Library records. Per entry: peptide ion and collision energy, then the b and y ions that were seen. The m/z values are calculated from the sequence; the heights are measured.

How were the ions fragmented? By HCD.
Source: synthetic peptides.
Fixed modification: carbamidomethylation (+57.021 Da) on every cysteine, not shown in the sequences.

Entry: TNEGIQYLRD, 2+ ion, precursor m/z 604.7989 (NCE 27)
134.045:2 <y1>
216.098:94 <b2>
290.146:35 <y2>
345.140:33 <b3>
347.680:2 <y5^2+>
402.162:25 <b4>
403.230:29 <y3>
497.254:9 <y8^2+>
515.246:12 <b5>
538.280:6 <b9^2+>
554.275:7 <y9^2+>
566.293:55 <y4>
643.305:3 <b6>
694.352:100 <y5>
806.368:2 <b7>
807.436:17 <y6>
864.457:69 <y7>
993.500:54 <y8>
1107.543:3 <y9>

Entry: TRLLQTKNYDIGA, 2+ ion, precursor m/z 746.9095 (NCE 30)
147.076:3 <y2>
258.156:7 <b2>
260.160:7 <y3>
371.240:4 <b3>
375.187:1 <y4>
421.266:2 <b7^2+>
478.288:11 <b8^2+>
484.324:17 <b4>
559.819:23 <b9^2+>
612.383:31 <b5>
617.333:100 <b10^2+>
673.875:34 <b11^2+>
702.386:8 <b12^2+>
713.430:17 <b6>
780.389:3 <y7>
841.525:23 <b7>
881.436:3 <y8>
955.568:11 <b8>
1009.495:2 <y9>
1118.632:6 <b9>
1233.659:14 <b10>

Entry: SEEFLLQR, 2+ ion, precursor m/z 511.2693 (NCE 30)
175.119:13 <y1>
217.082:74 <b2>
265.176:3 <y4^2+>
303.178:23 <y2>
346.124:29 <b3>
416.262:46 <y3>
493.193:6 <b4>
529.346:45 <y4>
606.277:3 <b5>
676.414:65 <y5>
805.457:100 <y6>

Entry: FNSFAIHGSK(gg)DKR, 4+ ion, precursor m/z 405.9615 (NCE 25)
175.119:7 <y1>
262.119:15 <b2>
303.214:31 <y2>
314.502:12 <y7^3+>
349.151:3 <b3>
352.197:6 <y8^3+>
374.209:2 <y5^2+>
375.876:17 <y9^3+>
402.720:22 <y6^2+>
424.898:17 <y10^3+>
453.909:39 <y11^3+>
471.249:61 <y7^2+>
481.230:4 <b9^2+>
491.923:10 <y12^3+>
527.791:30 <y8^2+>
563.310:100 <y9^2+>
636.844:34 <y10^2+>
680.360:18 <y11^2+>
747.411:3 <y5>
804.432:16 <y6>
941.491:2 <y7>

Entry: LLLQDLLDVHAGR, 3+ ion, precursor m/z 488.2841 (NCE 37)
175.119:23 <y1>
220.622:22 <y4^2+>
227.175:62 <b2>
232.140:18 <y2>
270.156:17 <y5^2+>
303.178:42 <y3>
327.670:14 <y6^2+>
384.212:22 <y7^2+>
440.236:62 <y4>
498.267:7 <y9^2+>
539.305:92 <y5>
654.332:100 <y6>
767.416:64 <y7>
880.500:41 <y8>
995.527:81 <y9>
1123.585:7 <y10>

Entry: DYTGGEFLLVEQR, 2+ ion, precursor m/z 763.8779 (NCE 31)
175.119:23 <y1>
279.098:60 <b2>
303.178:45 <y2>
380.145:21 <b3>
432.220:85 <y3>
494.188:8 <b5>
531.289:87 <y4>
623.231:10 <b6>
644.373:99 <y5>
757.457:84 <y6>
770.299:9 <b7>
883.383:10 <b8>
904.525:94 <y7>
996.467:5 <b9>
1033.568:24 <y8>
1090.589:45 <y9>
1147.611:100 <y10>
1248.658:52 <y11>

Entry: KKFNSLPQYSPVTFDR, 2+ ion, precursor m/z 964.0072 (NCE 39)
175.119:100 <y1>
257.197:16 <b2>
290.146:6 <y2>
404.266:9 <b3>
437.214:6 <y3>
518.309:3 <b4>
538.262:9 <y4>
605.341:4 <b5>
718.425:7 <b6>
734.383:23 <y6>
821.415:15 <y7>
984.479:21 <y8>
1112.537:4 <y9>
1209.590:66 <y10>
1409.706:3 <y12>

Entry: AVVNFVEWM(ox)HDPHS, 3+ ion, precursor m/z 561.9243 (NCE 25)
106.050:2 <y1>
171.113:39 <b2>
243.109:2 <y2>
270.181:7 <b3>
340.162:36 <y3>
384.224:2 <b4>
455.188:2 <y4>
463.185:2 <y7^2+>
527.706:7 <y8^2+>
531.293:3 <b5>
577.240:16 <y9^2+>
592.247:3 <y5>
650.774:23 <y10^2+>
707.796:51 <y11^2+>
739.283:2 <y6>
757.330:100 <y12^2+>
806.864:2 <y13^2+>
925.362:3 <y7>
1054.405:3 <y8>
1153.473:2 <y9>